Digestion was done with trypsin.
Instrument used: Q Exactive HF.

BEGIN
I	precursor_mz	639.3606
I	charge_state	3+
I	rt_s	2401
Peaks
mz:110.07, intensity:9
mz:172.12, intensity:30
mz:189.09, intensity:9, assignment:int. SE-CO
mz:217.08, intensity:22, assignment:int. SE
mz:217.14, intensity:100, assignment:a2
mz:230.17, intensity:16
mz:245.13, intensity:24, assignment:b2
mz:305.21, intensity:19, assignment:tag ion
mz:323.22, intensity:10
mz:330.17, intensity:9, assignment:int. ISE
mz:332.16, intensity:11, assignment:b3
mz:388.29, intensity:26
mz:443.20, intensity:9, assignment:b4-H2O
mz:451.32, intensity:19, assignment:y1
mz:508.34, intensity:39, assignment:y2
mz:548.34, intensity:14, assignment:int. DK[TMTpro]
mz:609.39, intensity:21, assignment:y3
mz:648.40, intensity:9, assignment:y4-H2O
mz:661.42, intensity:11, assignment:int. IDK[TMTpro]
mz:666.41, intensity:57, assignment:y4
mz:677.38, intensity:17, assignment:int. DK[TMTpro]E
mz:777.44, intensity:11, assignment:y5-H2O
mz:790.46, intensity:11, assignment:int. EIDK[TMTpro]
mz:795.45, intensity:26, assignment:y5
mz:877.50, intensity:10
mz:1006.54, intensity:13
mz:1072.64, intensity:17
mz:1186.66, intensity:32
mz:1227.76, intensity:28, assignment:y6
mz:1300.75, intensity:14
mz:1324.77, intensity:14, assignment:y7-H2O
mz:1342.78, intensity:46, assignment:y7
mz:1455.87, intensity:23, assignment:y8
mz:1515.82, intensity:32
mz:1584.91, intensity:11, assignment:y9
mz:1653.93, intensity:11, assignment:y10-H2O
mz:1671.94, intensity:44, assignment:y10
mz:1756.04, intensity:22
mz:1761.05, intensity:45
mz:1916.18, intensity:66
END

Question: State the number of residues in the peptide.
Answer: It contains 12 residues.

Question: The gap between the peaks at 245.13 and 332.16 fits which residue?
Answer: Between the peaks lies a gap of 87.03, matching serine (S), for which the residue mass is 87.03.

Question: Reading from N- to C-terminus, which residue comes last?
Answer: It is lysine (K).

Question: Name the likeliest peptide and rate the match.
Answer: MISEIDK[TMTpro]EGTGK[TMTpro]
P(correct): 0.99

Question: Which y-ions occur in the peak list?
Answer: y1, y2, y3, y4, y5, y6, y7, y8, y9 and y10.

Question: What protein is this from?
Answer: Centrin 2 (Cetn2, G3V9W0), residues 235 to 246 (other genes whose proteins hold it: 1).

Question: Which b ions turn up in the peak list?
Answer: b2 and b3.